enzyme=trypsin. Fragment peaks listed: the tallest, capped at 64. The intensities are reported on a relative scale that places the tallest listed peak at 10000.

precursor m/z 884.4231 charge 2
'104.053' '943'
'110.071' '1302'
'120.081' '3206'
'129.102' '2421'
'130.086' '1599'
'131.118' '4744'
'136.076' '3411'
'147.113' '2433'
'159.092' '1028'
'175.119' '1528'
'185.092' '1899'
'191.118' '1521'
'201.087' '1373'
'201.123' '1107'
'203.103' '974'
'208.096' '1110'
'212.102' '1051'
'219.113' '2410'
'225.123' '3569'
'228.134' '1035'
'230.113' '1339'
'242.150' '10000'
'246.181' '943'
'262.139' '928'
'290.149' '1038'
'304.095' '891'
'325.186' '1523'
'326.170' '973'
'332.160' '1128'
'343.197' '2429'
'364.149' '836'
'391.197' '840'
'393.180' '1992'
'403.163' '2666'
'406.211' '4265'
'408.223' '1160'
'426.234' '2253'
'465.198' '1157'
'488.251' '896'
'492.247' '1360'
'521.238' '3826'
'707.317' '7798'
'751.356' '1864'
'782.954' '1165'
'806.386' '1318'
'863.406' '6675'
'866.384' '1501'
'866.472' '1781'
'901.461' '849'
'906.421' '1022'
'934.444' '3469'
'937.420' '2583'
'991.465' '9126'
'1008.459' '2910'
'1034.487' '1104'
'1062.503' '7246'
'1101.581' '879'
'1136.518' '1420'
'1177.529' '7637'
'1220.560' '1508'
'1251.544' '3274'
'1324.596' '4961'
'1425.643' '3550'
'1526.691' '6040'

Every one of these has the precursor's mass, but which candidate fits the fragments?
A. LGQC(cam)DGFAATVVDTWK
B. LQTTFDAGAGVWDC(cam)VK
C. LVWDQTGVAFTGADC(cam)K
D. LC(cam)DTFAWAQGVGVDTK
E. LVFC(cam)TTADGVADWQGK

Best fit: B
Counting the matched b and y ions gives 1 for A, 16 for B, 1 for C, 1 for D and 1 for E.

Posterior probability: 99%
Assigned peaks: y(1) (147.113), y(2) (246.181), y(3) (406.211), y(4) (521.238), y(5) (707.317), y(6) (806.386), y(7) (863.406), y(8) (934.444), y(9) (991.465), y(10) (1062.503), y(11) (1177.529), y(12) (1324.596), y(13) (1425.643), y(14) (1526.691), b(2) (242.150), b(3) (343.197), y(1)-H2O (129.102), y(1)-NH3 (130.086), b(2)-NH3 (225.123), b(3)-H2O (325.186), b(3)-NH3 (326.170), b(4)-H2O (426.234), int TT-H2O (185.092), int TT (203.103), int QT-H2O (212.102), int AGV (228.134), int QT (230.113), int TFD (364.149), int TTFD (465.198), F immonium (120.081), W immonium (159.092)